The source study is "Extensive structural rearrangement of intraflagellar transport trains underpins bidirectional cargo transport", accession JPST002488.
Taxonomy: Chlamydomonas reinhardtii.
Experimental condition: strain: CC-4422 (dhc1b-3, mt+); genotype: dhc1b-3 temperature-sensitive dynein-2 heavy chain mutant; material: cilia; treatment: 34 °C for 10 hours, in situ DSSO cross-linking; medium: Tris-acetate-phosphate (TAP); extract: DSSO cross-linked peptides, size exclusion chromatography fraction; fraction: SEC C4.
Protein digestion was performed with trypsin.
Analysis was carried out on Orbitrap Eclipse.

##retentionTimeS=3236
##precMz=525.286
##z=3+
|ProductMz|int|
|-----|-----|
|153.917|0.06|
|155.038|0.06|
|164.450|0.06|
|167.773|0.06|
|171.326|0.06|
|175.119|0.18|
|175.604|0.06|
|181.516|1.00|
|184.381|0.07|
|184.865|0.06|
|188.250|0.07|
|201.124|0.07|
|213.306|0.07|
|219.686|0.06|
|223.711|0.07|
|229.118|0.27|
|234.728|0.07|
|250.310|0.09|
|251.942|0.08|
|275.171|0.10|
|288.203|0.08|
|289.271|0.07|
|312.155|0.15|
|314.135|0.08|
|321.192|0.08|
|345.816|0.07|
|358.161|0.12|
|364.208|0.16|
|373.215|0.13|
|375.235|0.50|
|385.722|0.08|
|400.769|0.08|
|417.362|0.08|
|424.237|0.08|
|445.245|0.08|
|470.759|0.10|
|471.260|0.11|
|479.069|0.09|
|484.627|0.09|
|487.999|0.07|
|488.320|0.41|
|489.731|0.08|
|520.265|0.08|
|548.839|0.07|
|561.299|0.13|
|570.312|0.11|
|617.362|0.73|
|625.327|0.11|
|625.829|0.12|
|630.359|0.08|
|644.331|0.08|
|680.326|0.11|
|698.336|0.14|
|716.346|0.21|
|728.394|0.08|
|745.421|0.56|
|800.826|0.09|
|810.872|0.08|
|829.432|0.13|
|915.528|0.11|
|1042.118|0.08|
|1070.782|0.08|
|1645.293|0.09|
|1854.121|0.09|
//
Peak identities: y1 (175.12) | y2 (288.20) | y3 (375.24) | y4 (488.32) | y5 (617.36) | y6 (745.42) | y6(2+) (373.22) | y8 (915.53) | b2 (229.12) | b3 (358.16) | b7 (716.35) | b8 (829.43) | y6-17 (728.39) | y6-18(2+) (364.21) | b7-18 (698.34) | a2 (201.12)
Assignment: VEELSTGLQEISIR
Match confidence: 99%
PTMs: none; Formula: C67H116N18O25; Calculated monoisotopic mass: 1572.8359 Da; Intensity explained: 44%; Bond coverage: 10 of 13; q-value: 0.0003; From protein: Uncharacterized protein (CHLRE_11g467580v5, A0A2K3D7D0); Order taken from the database: V1-E2, L4-T6